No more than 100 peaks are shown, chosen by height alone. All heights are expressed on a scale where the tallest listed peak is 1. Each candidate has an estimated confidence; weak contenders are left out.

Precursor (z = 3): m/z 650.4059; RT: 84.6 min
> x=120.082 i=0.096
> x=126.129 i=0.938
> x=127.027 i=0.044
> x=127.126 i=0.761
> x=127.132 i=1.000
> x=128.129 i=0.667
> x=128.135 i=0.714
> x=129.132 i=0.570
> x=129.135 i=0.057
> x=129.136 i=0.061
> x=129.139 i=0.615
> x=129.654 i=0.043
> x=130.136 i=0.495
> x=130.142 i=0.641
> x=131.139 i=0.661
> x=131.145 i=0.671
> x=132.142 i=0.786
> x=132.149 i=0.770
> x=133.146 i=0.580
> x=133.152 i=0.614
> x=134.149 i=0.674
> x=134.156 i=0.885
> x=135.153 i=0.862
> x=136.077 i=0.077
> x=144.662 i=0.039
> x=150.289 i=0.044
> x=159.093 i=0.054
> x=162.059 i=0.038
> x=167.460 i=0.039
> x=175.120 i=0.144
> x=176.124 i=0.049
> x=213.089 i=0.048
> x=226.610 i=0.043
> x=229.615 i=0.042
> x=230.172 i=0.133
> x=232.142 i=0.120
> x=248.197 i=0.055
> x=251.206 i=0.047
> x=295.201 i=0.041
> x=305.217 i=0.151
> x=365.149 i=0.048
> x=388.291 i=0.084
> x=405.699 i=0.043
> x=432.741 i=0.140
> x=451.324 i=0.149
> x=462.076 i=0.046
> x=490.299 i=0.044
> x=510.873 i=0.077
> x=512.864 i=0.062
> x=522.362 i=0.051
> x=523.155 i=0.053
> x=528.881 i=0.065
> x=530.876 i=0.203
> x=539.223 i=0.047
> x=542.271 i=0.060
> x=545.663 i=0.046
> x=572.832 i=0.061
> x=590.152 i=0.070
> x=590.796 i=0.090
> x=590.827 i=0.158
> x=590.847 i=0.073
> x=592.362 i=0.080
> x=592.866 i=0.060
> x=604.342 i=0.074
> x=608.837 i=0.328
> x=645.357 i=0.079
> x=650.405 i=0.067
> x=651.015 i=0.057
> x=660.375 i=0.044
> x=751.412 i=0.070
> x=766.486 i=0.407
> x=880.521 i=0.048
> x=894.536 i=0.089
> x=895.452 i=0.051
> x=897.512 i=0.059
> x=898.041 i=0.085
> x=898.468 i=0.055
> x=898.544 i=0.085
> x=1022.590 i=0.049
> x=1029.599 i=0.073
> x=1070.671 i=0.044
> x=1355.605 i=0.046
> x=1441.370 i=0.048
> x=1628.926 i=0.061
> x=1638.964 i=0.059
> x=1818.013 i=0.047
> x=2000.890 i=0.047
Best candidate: (+304.21)-ANNFK(+304.21)PFAK(+304.21) (prob. 85%)
PTMs: a TMTpro tag on the N-terminus, a TMTpro tag on K5 and a TMTpro tag on K9
Precursor mass error: +12.4 ppm
Matched intensity: 78%
Bonds covered: 6 of 8
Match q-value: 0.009
Taxon: Mus musculus
Measured neutral mass: 1948.196 Da
Interpreted peaks: y1 (451.32); y2 (522.36); y4 (766.49); b2 (490.30); b3 (604.34); b4 (751.41); b5^2+ (592.36); parent^3+ (650.41); imm(F) (120.08); tag ion (305.22); tag reporter (126.13); tag reporter (127.13); tag reporter (127.13); tag reporter (128.13); tag reporter (128.14); tag reporter (129.13); tag reporter (129.14); tag reporter (129.14); tag reporter (129.14); tag reporter (130.14); tag reporter (130.14); tag reporter (131.14); tag reporter (131.15); tag reporter (132.14); tag reporter (132.15); tag reporter (133.15); tag reporter (133.15); tag reporter (134.15); tag reporter (134.16); tag reporter (135.15); b5^2+ isotope (592.87)

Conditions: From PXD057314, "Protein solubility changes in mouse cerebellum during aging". Organism(s): Mus musculus. Conditions of this sample: run type: fraction series; material: cerebellum; fraction: 42. Proteolysis: trypsin. Acquired on Orbitrap Exploris 480 with HCD.